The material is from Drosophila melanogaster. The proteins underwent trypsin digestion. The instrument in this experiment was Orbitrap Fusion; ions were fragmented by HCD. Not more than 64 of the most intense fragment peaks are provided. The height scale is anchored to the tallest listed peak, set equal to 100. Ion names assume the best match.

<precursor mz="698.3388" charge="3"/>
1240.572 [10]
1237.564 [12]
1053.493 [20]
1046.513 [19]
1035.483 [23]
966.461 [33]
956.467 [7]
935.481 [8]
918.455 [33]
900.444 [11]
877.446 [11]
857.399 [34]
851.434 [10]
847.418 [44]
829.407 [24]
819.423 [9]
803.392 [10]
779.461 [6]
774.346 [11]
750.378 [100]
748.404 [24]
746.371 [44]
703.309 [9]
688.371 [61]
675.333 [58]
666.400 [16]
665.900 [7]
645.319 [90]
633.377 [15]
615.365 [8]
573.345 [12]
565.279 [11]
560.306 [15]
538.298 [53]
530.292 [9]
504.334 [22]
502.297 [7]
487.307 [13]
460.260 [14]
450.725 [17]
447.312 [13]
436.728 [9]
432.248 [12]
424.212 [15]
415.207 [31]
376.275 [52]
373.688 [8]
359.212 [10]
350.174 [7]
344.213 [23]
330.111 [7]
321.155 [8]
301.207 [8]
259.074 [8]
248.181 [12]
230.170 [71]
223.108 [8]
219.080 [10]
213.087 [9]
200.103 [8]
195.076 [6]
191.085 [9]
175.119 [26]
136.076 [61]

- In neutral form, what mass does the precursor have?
  From (m/z − 1.00728) × 3 we get 2091.995 Da.

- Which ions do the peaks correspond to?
  376.275  y1
504.334  y2
633.377  y3
748.404  y4
877.446  y5
359.212  b1
460.260  b2
573.345  b3
688.371  b4
851.434  b5
966.461  b6
1053.493  b7
487.307  y2-NH3
615.365  y3-H2O
1035.483  b7-H2O
136.076  imm(Y)
230.170  intact tag

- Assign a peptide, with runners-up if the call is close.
  (+229.16)-ETIDYDSYEDEQK(+229.16)
Chance of being right: 99%
Other contenders: -

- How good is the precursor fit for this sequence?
  The theoretical m/z is 698.3369, which gives an error of +2.7 ppm.

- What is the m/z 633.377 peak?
  What appears at m/z 633.377 is y3, namely the last 3 residues (EQK), charge 1+.